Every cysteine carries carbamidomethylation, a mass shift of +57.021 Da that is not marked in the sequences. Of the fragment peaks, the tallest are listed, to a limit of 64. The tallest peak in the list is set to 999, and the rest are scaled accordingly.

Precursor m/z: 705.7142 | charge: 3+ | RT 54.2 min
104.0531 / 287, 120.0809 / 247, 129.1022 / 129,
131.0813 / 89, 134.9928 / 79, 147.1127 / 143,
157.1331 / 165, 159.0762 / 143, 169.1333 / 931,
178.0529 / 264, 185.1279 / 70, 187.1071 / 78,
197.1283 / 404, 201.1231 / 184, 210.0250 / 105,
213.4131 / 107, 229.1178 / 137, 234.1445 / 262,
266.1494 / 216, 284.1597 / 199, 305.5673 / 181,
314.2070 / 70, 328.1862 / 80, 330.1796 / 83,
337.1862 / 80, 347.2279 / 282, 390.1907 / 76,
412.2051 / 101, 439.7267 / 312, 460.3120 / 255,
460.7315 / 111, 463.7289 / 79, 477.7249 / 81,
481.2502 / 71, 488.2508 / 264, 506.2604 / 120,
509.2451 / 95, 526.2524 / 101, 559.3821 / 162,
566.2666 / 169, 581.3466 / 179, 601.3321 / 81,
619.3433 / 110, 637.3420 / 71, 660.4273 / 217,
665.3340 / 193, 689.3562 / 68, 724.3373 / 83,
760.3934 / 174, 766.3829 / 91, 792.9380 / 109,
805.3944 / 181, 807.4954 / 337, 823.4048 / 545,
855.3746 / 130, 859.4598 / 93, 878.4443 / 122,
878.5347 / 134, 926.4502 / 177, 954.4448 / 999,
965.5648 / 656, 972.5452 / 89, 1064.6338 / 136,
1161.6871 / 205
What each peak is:
  147.1127 y1
  234.1445 y2
  347.2279 y3
  460.3120 y4
  559.3821 y5
  660.4273 y6
  807.4954 y7
  878.5347 y8
  965.5648 y9
  1064.6338 y10
  1161.6871 y11
  581.3466 y11 2+
  187.1071 b2
  509.2451 b5
  566.2666 b6
  665.3340 b7
  766.3829 b8
  823.4048 b9
  412.2051 b9 2+
  954.4448 b10
  477.7249 b10 2+
  526.2524 b11 2+
  129.1022 y1-H2O
  805.3944 b9-H2O
  481.2502 a5
  637.3420 a7
  926.4502 a10
  131.0813 SA-CO internal
  159.0762 SA internal
  169.1333 PV-CO internal
  197.1283 PV internal
  201.1231 VT internal
  266.1494 PVS-H2O internal
  284.1597 PVS internal
  314.2070 TVI internal
  104.0531 imm M
  120.0809 imm F
Ranking:
  VSANHGVTGMPVSAFTVILSK (prob. 99%)
Mods: none; Chemical formula: C94H155N25O28S; Calculated monoisotopic mass: 2114.1194 Da; Mass error: +0.6 ppm; Intensity explained: 72%; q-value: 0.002; Source protein: Collagen alpha-1(X) chain (Col10a1, Q05306); Residues: 540-560; Precursor neutral mass: 2114.121 Da; Cleavage: one end was not made by the enzyme; Residues the ladder does not order: V1-S2, A3-H5

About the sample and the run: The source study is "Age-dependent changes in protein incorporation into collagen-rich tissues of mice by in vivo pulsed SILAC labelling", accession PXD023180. Species of origin: Mus musculus. Experimental condition: treatment: pulsed SILAC heavy lysine diet. Protease for the digest: trypsin. The technique used to fragment the peptides was HCD.